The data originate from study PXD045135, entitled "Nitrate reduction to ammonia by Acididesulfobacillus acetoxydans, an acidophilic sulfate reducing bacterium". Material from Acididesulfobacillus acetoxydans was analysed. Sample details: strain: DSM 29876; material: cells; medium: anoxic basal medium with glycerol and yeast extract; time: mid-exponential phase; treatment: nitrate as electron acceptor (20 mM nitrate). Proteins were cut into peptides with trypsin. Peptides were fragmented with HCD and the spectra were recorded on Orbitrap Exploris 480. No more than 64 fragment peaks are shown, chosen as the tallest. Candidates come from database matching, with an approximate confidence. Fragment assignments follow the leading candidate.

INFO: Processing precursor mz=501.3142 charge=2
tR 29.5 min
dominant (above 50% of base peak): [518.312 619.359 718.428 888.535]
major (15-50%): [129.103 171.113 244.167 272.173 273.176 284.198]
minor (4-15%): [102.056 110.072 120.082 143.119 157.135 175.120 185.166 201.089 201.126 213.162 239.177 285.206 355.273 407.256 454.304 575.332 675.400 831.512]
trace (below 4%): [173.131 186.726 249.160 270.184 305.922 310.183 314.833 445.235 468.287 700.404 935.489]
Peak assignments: 175.120 y(1) +R, 518.312 y(4) +PFV, 619.359 y(5) +T, 310.183 y(5)^2+, 718.428 y(6) +V, 831.512 y(7) +L, 888.535 y(8) +G, 171.113 b(2) +LG, 284.198 b(3) +L, 407.256 y(7)-18^2+, 143.119 a(2), 173.131 VT-28 internal, 185.166 LV-28 internal, 201.126 VT internal, 213.162 LV internal, 270.184 GLV internal, 120.082 imm. F
Candidate peptides:
* LGLVTPFVR (secure)
Modified residues: none
Elemental formula: C48H80N12O11
Calculated mass: 1000.6070 Da
Mass error: +6.9 ppm
Intensity explained: 68%
Bonds covered: 6 of 8
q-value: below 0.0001
Source protein: Epoxyqueuosine reductase QueG (DEACI_1964, A0A8S0WPZ7)
Position in protein: 48-56
Protein's organism: Acididesulfobacillus acetoxydans
Precursor neutral mass: 1000.614 Da
Stretches of unproven order: P6-V8